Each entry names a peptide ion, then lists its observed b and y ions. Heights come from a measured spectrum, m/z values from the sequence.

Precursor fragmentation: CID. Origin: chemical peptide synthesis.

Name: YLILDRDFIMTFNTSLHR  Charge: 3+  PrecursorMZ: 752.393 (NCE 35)
mz:213.135 int:1 [y3 2+]
mz:277.155 int:17 [b2]
mz:307.174 int:4 [y5 2+]
mz:312.178 int:11 [y2]
mz:364.196 int:6 [y6 2+]
mz:390.239 int:7 [b3]
mz:425.262 int:13 [y3]
mz:437.730 int:15 [y7 2+]
mz:445.243 int:3 [b7 2+]
mz:488.254 int:20 [y8 2+]
mz:503.323 int:3 [b4]
mz:512.294 int:30 [y4]
mz:518.777 int:17 [b8 2+]
mz:553.774 int:22 [y9 2+]
mz:575.319 int:16 [b9 2+]
mz:610.316 int:12 [y10 2+]
mz:613.342 int:49 [y5]
mz:618.350 int:17 [b5]
mz:640.839 int:9 [b10 2+]
mz:683.850 int:21 [y11 2+]
mz:727.385 int:100 [y6]
mz:741.364 int:25 [y12 2+]
mz:774.451 int:8 [b6]
mz:819.414 int:37 [y13 2+]
mz:821.919 int:10 [b13 2+]
mz:872.442 int:20 [b14 2+]
mz:874.453 int:63 [y7]
mz:876.928 int:27 [y14 2+]
mz:889.478 int:24 [b7]
mz:933.470 int:77 [y15 2+]
mz:972.500 int:12 [b16 2+]
mz:975.501 int:67 [y8]
mz:990.012 int:54 [y16 2+]
mz:1036.546 int:48 [b8]
mz:1041.030 int:39 [b17 2+]
mz:1046.554 int:22 [y17 2+]
mz:1106.541 int:35 [y9]
mz:1149.630 int:55 [b9]
mz:1219.625 int:5 [y10]
mz:1280.671 int:24 [b10]
mz:1366.694 int:3 [y11]
mz:1381.718 int:11 [b11]
mz:1481.721 int:1 [y12]
mz:1528.787 int:3 [b12]
mz:1642.830 int:1 [b13]
mz:1752.849 int:1 [y14]
mz:1830.909 int:1 [b15]
mz:1943.994 int:1 [b16]

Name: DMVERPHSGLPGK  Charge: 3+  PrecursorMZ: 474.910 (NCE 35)
mz:147.113 int:1 [y1]
mz:204.134 int:1 [y2]
mz:236.150 int:1 [y5 2+]
mz:247.075 int:15 [b2]
mz:301.187 int:11 [y3]
mz:346.143 int:4 [b3]
mz:396.722 int:4 [y8 2+]
mz:433.203 int:4 [b7 2+]
mz:471.293 int:1 [y5]
mz:475.186 int:1 [b4]
mz:505.230 int:1 [b9 2+]
mz:539.294 int:27 [y10 2+]
mz:558.325 int:7 [y6]
mz:561.772 int:15 [b10 2+]
mz:588.828 int:100 [y11 2+]
mz:610.298 int:2 [b11 2+]
mz:631.287 int:3 [b5]
mz:638.809 int:13 [b12 2+]
mz:654.348 int:31 [y12 2+]
mz:695.383 int:1 [y7]
mz:728.340 int:1 [b6]
mz:792.436 int:1 [y8]
mz:865.398 int:1 [b7]
mz:1009.452 int:1 [b9]
mz:1122.536 int:1 [b10]

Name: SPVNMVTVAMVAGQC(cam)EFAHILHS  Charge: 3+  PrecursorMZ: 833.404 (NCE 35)
mz:235.142 int:1 [y4 2+]
mz:243.109 int:8 [y2]
mz:284.160 int:18 [b3]
mz:303.672 int:2 [y5 2+]
mz:339.190 int:2 [y6 2+]
mz:356.193 int:19 [y3]
mz:398.203 int:20 [b4]
mz:412.724 int:3 [y7 2+]
mz:469.277 int:20 [y4]
mz:477.246 int:5 [y8 2+]
mz:529.244 int:45 [b5]
mz:557.261 int:15 [y9 2+]
mz:606.336 int:54 [y5]
mz:621.290 int:15 [y10 2+]
mz:628.312 int:46 [b6]
mz:649.801 int:69 [y11 2+]
mz:677.373 int:39 [y6]
mz:685.320 int:81 [y12 2+]
mz:729.360 int:16 [b7]
mz:734.854 int:48 [y13 2+]
mz:800.374 int:86 [y14 2+]
mz:824.441 int:70 [y7]
mz:828.428 int:1 [b8]
mz:885.427 int:100 [y16 2+]
mz:899.466 int:38 [b9]
mz:953.484 int:37 [y8]
mz:1015.468 int:24 [b19 2+]
mz:1030.506 int:38 [b10]
mz:1072.010 int:9 [b20 2+]
mz:1113.515 int:48 [y9]
mz:1128.552 int:17 [b21 2+]
mz:1129.574 int:45 [b11]
mz:1197.082 int:2 [b22 2+]
mz:1200.612 int:16 [b12]
mz:1206.087 int:1 [y22 2+]
mz:1241.573 int:11 [y10]
mz:1257.633 int:4 [b13]
mz:1298.595 int:47 [y11]
mz:1369.632 int:35 [y12]
mz:1385.692 int:4 [b14]
mz:1468.700 int:9 [y13]
mz:1545.722 int:1 [b15]
mz:1599.741 int:2 [y14]
mz:1670.778 int:1 [y15]
mz:1674.765 int:2 [b16]
mz:1769.846 int:1 [y16]
mz:1821.833 int:1 [b17]
mz:1870.894 int:1 [y17]
mz:1892.870 int:1 [b18]

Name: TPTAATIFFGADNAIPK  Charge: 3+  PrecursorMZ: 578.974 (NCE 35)
mz:179.128 int:1 [y3 2+]
mz:199.108 int:5 [b2]
mz:244.166 int:100 [y2]
mz:300.155 int:2 [b3]
mz:329.182 int:1 [y6 2+]
mz:357.250 int:12 [y3]
mz:364.701 int:2 [y7 2+]
mz:371.193 int:2 [b4]
mz:393.211 int:13 [y8 2+]
mz:428.287 int:3 [y4]
mz:442.230 int:9 [b5]
mz:466.745 int:67 [y9 2+]
mz:540.280 int:20 [y10 2+]
mz:542.330 int:10 [y5]
mz:543.277 int:7 [b6]
mz:596.822 int:4 [y11 2+]
mz:647.346 int:10 [y12 2+]
mz:656.361 int:14 [b7]
mz:657.357 int:29 [y6]
mz:718.383 int:2 [y14 2+]
mz:728.394 int:17 [y7]
mz:785.415 int:47 [y8]
mz:803.430 int:25 [b8]
mz:817.433 int:21 [y16 2+]
mz:932.484 int:42 [y9]
mz:950.498 int:11 [b9]
mz:1007.520 int:2 [b10]
mz:1078.557 int:1 [b11]
mz:1079.552 int:1 [y10]
mz:1192.636 int:1 [y11]
mz:1193.584 int:1 [b12]
mz:1293.684 int:1 [y12]
mz:1378.664 int:2 [b14]

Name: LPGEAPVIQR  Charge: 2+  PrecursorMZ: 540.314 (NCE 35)
mz:175.119 int:1 [y1]
mz:211.144 int:3 [b2]
mz:268.166 int:1 [b3]
mz:303.178 int:2 [y2]
mz:306.695 int:1 [y5 2+]
mz:342.214 int:1 [y6 2+]
mz:397.208 int:6 [b4]
mz:416.262 int:2 [y3]
mz:435.246 int:1 [y8 2+]
mz:468.245 int:8 [b5]
mz:483.772 int:100 [y9 2+]
mz:515.330 int:1 [y4]
mz:565.298 int:1 [b6]
mz:612.383 int:35 [y5]
mz:664.366 int:1 [b7]
mz:683.420 int:17 [y6]
mz:777.451 int:1 [b8]
mz:812.462 int:3 [y7]
mz:869.484 int:20 [y8]
mz:905.509 int:1 [b9]
mz:966.537 int:2 [y9]

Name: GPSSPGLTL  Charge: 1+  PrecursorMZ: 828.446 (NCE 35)
mz:233.150 int:1 [y2]
mz:242.114 int:1 [b3]
mz:329.146 int:1 [b4]
mz:346.234 int:1 [y3]
mz:403.255 int:1 [y4]
mz:426.198 int:2 [b5]
mz:483.220 int:3 [b6]
mz:500.308 int:100 [y5]
mz:587.340 int:18 [y6]
mz:596.304 int:23 [b7]
mz:674.372 int:1 [y7]
mz:697.352 int:23 [b8]
mz:771.425 int:1 [y8]

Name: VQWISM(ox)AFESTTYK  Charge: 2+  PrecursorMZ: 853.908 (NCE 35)
mz:310.176 int:4 [y2]
mz:411.224 int:8 [y3]
mz:414.214 int:30 [b3]
mz:438.211 int:2 [y7 2+]
mz:512.271 int:14 [y4]
mz:527.298 int:16 [b4]
mz:547.247 int:3 [y9 2+]
mz:599.304 int:30 [y5]
mz:614.330 int:7 [b5]
mz:647.305 int:11 [y11 2+]
mz:728.346 int:24 [y6]
mz:740.345 int:94 [y12 2+]
mz:761.365 int:11 [b6]
mz:804.374 int:14 [y13 2+]
mz:832.402 int:32 [b7]
mz:875.415 int:27 [y7]
mz:946.452 int:27 [y8]
mz:979.471 int:15 [b8]
mz:1093.487 int:20 [y9]
mz:1108.513 int:19 [b9]
mz:1180.519 int:100 [y10]
mz:1195.545 int:7 [b10]
mz:1293.603 int:37 [y11]
mz:1296.593 int:4 [b11]
mz:1397.641 int:2 [b12]
mz:1479.682 int:58 [y12]
mz:1560.704 int:7 [b13]
mz:1607.741 int:1 [y13]

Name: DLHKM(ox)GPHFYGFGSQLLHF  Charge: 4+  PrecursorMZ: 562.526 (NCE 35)
mz:165.429 int:1 [b4 3+]
mz:166.086 int:13 [y1]
mz:183.592 int:2 [b3 2+]
mz:214.441 int:1 [b5 3+]
mz:229.118 int:9 [b2]
mz:233.448 int:1 [b6 3+]
mz:265.160 int:5 [y4 2+]
mz:303.145 int:24 [y2]
mz:311.485 int:2 [b8 3+]
mz:321.157 int:2 [b5 2+]
mz:329.190 int:10 [y5 2+]
mz:349.668 int:1 [b6 2+]
mz:360.508 int:7 [b9 3+]
mz:366.177 int:5 [b3]
mz:372.706 int:11 [y6 2+]
mz:398.195 int:29 [b7 2+]
mz:401.216 int:7 [y7 2+]
mz:416.229 int:75 [y3]
mz:466.724 int:18 [b8 2+]
mz:474.751 int:10 [y8 2+]
mz:482.892 int:10 [b12 3+]
mz:494.272 int:8 [b4]
mz:501.899 int:49 [b13 3+]
mz:503.261 int:10 [y9 2+]
mz:517.258 int:43 [y13 3+]
mz:529.313 int:95 [y4]
mz:530.910 int:96 [b14 3+]
mz:536.265 int:14 [y14 3+]
mz:540.258 int:25 [b9 2+]
mz:573.596 int:54 [b15 3+]
mz:585.277 int:7 [y15 3+]
mz:611.291 int:30 [b16 3+]
mz:621.790 int:11 [b10 2+]
mz:641.308 int:11 [b5]
mz:648.986 int:53 [b17 3+]
mz:650.301 int:43 [b11 2+]
mz:657.372 int:33 [y5]
mz:658.327 int:15 [y11 2+]
mz:673.661 int:5 [y17 3+]
mz:694.672 int:58 [b18 3+]
mz:698.329 int:8 [b6]
mz:711.356 int:15 [y18 3+]
mz:723.835 int:72 [b12 2+]
mz:744.404 int:11 [y6]
mz:752.346 int:100 [b13 2+]
mz:775.383 int:3 [y13 2+]
mz:795.382 int:23 [b7]
mz:795.862 int:23 [b14 2+]
mz:801.425 int:7 [y7]
mz:859.891 int:87 [b15 2+]
mz:877.411 int:1 [y15 2+]
mz:916.433 int:11 [b16 2+]
mz:932.441 int:1 [b8]
mz:941.459 int:3 [y16 2+]
mz:948.494 int:1 [y8]
mz:1005.515 int:1 [y9]
mz:1041.504 int:1 [b18 2+]
mz:1066.530 int:1 [y18 2+]
mz:1079.509 int:1 [b9]
mz:1446.662 int:1 [b12]

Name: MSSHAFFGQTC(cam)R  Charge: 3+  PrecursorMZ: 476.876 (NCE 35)
mz:168.078 int:1 [y2 2+]
mz:175.119 int:4 [y1]
mz:218.602 int:4 [y3 2+]
mz:219.080 int:9 [b2]
mz:222.089 int:1 [b4 2+]
mz:257.608 int:2 [b5 2+]
mz:282.632 int:18 [y4 2+]
mz:306.112 int:2 [b3]
mz:311.142 int:13 [y5 2+]
mz:331.142 int:11 [b6 2+]
mz:335.150 int:22 [y2]
mz:384.677 int:35 [y6 2+]
mz:404.676 int:37 [b7 2+]
mz:433.187 int:26 [b8 2+]
mz:436.197 int:100 [y3]
mz:443.171 int:7 [b4]
mz:458.211 int:35 [y7 2+]
mz:493.729 int:3 [y8 2+]
mz:497.216 int:41 [b9 2+]
mz:514.208 int:7 [b5]
mz:547.740 int:15 [b10 2+]
mz:562.259 int:7 [y9 2+]
mz:564.256 int:42 [y4]
mz:605.775 int:25 [y10 2+]
mz:621.277 int:72 [y5]
mz:627.755 int:9 [b11 2+]
mz:661.276 int:34 [b6]
mz:768.346 int:19 [y6]
mz:808.345 int:33 [b7]
mz:865.366 int:15 [b8]
mz:915.414 int:2 [y7]
mz:986.451 int:1 [y8]
mz:993.425 int:4 [b9]
mz:1123.510 int:1 [y9]

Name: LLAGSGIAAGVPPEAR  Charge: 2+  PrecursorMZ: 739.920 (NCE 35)
mz:227.175 int:1 [b2]
mz:246.156 int:1 [y2]
mz:298.213 int:1 [b3]
mz:355.234 int:1 [b4]
mz:375.199 int:1 [y3]
mz:398.719 int:1 [y8 2+]
mz:434.238 int:1 [y9 2+]
mz:442.266 int:1 [b5]
mz:472.251 int:2 [y4]
mz:499.287 int:1 [b6]
mz:519.291 int:1 [y11 2+]
mz:562.807 int:1 [y12 2+]
mz:569.304 int:100 [y5]
mz:591.317 int:1 [y13 2+]
mz:612.372 int:4 [b7]
mz:626.836 int:3 [y14 2+]
mz:668.373 int:6 [y6]
mz:683.378 int:5 [y15 2+]
mz:683.409 int:5 [b8]
mz:725.394 int:20 [y7]
mz:754.446 int:5 [b9]
mz:796.431 int:9 [y8]
mz:811.467 int:5 [b10]
mz:867.468 int:14 [y9]
mz:910.536 int:62 [b11]
mz:980.552 int:1 [y10]
mz:1007.588 int:1 [b12]
mz:1037.574 int:3 [y11]
mz:1104.641 int:1 [b13]
mz:1124.606 int:1 [y12]
mz:1181.627 int:1 [y13]
mz:1233.684 int:2 [b14]
mz:1252.664 int:1 [y14]
mz:1304.721 int:1 [b15]

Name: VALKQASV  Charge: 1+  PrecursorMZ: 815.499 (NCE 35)
mz:276.155 int:1 [y3]
mz:284.197 int:5 [b3]
mz:404.214 int:6 [y4]
mz:412.292 int:17 [b4]
mz:532.309 int:28 [y5]
mz:540.350 int:74 [b5]
mz:611.388 int:100 [b6]
mz:645.393 int:37 [y6]
mz:698.420 int:81 [b7]
mz:716.430 int:9 [y7]

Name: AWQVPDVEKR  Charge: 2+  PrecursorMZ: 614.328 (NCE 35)
mz:175.119 int:1 [y1]
mz:258.124 int:14 [b2]
mz:303.214 int:11 [y2]
mz:323.680 int:1 [y5 2+]
mz:372.206 int:2 [y6 2+]
mz:386.182 int:32 [b3]
mz:432.257 int:2 [y3]
mz:485.251 int:24 [b4]
mz:485.769 int:24 [y8 2+]
mz:527.272 int:1 [b9 2+]
mz:531.325 int:10 [y4]
mz:578.809 int:6 [y9 2+]
mz:582.303 int:1 [b5]
mz:646.352 int:2 [y5]
mz:697.330 int:1 [b6]
mz:743.405 int:100 [y6]
mz:796.399 int:1 [b7]
mz:842.473 int:27 [y7]
mz:925.441 int:7 [b8]
mz:970.532 int:12 [y8]
mz:1053.536 int:1 [b9]